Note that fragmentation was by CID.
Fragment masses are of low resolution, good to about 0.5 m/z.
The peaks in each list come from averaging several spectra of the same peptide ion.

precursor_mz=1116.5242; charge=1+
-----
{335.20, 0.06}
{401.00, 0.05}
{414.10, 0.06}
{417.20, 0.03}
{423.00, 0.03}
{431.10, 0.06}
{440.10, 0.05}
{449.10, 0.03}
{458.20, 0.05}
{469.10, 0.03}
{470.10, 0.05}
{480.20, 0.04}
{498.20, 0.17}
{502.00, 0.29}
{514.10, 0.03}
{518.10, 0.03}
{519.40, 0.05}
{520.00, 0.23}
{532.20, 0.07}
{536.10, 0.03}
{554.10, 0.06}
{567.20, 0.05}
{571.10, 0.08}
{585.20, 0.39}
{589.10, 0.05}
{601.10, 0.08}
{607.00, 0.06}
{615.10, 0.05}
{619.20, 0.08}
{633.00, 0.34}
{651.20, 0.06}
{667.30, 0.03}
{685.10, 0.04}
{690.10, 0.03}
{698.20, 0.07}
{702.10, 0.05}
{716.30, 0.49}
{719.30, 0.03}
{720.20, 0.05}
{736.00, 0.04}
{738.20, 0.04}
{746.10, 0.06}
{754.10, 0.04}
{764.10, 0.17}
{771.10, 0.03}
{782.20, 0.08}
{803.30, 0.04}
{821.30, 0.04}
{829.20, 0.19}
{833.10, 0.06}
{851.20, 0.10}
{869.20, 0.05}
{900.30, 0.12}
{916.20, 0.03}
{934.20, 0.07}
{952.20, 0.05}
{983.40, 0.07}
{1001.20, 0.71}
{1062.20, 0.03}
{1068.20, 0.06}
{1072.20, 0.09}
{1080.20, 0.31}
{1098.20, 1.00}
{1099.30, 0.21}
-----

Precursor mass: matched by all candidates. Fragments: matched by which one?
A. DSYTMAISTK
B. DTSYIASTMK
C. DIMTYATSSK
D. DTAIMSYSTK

Best fit: D
Matched b and y fragment ions: 5 for A, 4 for B, 1 for C and 12 for D.

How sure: firm, 99%
Explained peaks:
mz,ion
498.20,y4
585.20,y5
716.30,y6
829.20,y7
900.30,y8
1001.20,y9
764.10,b7-H2O
851.20,b8-H2O
1098.20,precursor-H2O